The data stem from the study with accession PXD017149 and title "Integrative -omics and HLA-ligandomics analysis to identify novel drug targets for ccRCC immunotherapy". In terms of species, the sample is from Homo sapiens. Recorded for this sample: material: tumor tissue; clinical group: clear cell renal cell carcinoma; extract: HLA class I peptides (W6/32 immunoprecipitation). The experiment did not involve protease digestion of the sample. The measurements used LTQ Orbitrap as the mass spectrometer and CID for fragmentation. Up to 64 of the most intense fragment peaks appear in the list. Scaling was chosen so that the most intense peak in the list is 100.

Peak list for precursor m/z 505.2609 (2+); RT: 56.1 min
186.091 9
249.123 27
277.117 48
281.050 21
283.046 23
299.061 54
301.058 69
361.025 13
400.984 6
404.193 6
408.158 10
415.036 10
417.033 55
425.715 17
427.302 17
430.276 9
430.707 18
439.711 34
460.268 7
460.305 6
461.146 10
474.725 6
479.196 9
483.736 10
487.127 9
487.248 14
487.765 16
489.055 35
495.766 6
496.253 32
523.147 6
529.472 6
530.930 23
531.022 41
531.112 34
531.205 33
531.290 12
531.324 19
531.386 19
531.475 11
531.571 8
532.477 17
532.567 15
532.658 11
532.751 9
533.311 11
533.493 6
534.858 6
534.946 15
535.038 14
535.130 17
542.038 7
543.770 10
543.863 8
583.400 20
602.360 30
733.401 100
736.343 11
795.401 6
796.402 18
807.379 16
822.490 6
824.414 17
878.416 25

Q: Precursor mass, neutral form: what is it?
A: Taking the proton mass 1.00728 off the m/z and then multiplying by 2 gives 1008.507 Da.

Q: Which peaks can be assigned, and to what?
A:
430.276: y4
531.324: y5 +T
602.360: y6 +A
733.401: y7 +M
277.117: b2 +FE
408.158: b3 +M
479.196: b4 +A
736.343: b6 +TR
807.379: b7 +A
404.193: b7++
878.416: b8 +A
439.711: b8++
430.707: b8-H2O++
249.123: a2
496.253: precursor-H2O++

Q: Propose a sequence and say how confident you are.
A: FEMATRAAL (confidence 0.99)

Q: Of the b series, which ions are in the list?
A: b2, b3, b4, b6, b7 and b8.

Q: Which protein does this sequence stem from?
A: Transforming protein RhoA (RHOA, P61586), residues 171 to 179.